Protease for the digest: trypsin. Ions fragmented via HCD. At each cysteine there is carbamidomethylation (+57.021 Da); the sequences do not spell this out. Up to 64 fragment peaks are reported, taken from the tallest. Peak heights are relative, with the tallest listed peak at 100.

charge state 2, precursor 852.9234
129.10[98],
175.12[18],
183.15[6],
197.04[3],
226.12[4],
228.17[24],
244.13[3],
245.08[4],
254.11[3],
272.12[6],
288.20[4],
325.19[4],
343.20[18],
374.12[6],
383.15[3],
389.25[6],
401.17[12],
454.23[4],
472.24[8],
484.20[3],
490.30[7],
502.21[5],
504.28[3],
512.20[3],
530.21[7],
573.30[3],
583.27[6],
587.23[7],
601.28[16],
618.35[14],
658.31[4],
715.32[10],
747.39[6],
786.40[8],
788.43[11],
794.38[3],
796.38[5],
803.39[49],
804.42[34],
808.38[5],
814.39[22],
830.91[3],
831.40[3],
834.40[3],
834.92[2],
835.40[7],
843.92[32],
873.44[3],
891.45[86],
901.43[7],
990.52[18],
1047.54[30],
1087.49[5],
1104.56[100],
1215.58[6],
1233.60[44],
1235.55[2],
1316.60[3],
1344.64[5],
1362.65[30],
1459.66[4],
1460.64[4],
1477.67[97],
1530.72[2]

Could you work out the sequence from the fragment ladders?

With a charge of 2+, the precursor at m/z 852.9234 amounts to 1703.832 Da as a neutral molecule.

y ladder (C-terminus first), start = water + proton (19.018):
y1 175.12: +156.10 = R
y2 288.20: +113.08 = L/I
y3 389.25: +101.05 = T
y4 490.30: +101.05 = T
y5 618.35: +128.05 = Q
y6 747.39: +129.04 = E
y7 804.42: +57.03 = G
y8 891.45: +87.03 = S
y9 990.52: +99.07 = V
y10 1047.54: +57.02 = G
y11 1104.56: +57.02 = G
y12 1233.60: +129.04 = E
y13 1362.65: +129.05 = E
y14 1477.67: +115.02 = D
MH+ minus the last y ion: 227.17 = a gap (could be K + V, in either order)

The b-ion series, read from the N-terminus, with a start of 1.007 (one proton):
b2 228.17: +227.16 = a gap (could be K + V, in either order)
b3 343.20: +115.03 = D
b4 472.24: +129.04 = E
b5 601.28: +129.04 = E
b6 658.31: +57.03 = G
b7 715.32: +57.01 = G
b8 814.39: +99.07 = V
b9 901.43: +87.04 = S
b? 1087.49: +186.06 = a gap (could be W, or A + D, or E + G, in either order)
b? 1316.60: +229.11 = a gap (could be Q + T, in either order)
b? 1530.72: +214.12 = a gap (could be L/I + T, in either order)
The whole peptide (MH+ - H2O) lies 156.11 above the last b ion, matching R

These singly charged ions give only part of the sequence: <227.16>DEEGGVSGEQTTLR. Each L may be isoleucine.

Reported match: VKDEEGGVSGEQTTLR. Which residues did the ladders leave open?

227.16 = VK (calculated 227.163)
Peptide mass: 1703.833 Da (calculated).

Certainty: 99%
Peak assignments: 1104.56 y11; 1477.67 y14; 891.45 y8; 803.39 y15++; 1233.60 y12; 804.42 y7; 843.92 parent-H2O++; 1362.65 y13; 1047.54 y10; 228.17 b2; 814.39 b8; 990.52 y9; 175.12 y1; 343.20 b3; 601.28 b5; 618.35 y5; 715.32 b7; 472.24 b4; 786.40 a8; 490.30 y4; 901.43 b9; 583.27 b5-H2O; 374.12 internal DEE; 747.39 y6; 1215.58 y12-H2O; 389.25 y3; 1344.64 y13-H2O; 1087.49 b11; 796.38 b8-H2O; 502.21 internal KDEE; 288.20 y2; 658.31 b6; 245.08 internal DE; 1459.66 y14-H2O; 1460.64 y14-NH3; 325.19 b3-H2O; 454.23 b4-H2O; 794.38 y15-H2O++; 1316.60 b13; 244.13 internal KD; 873.44 y8-H2O; 1530.72 b15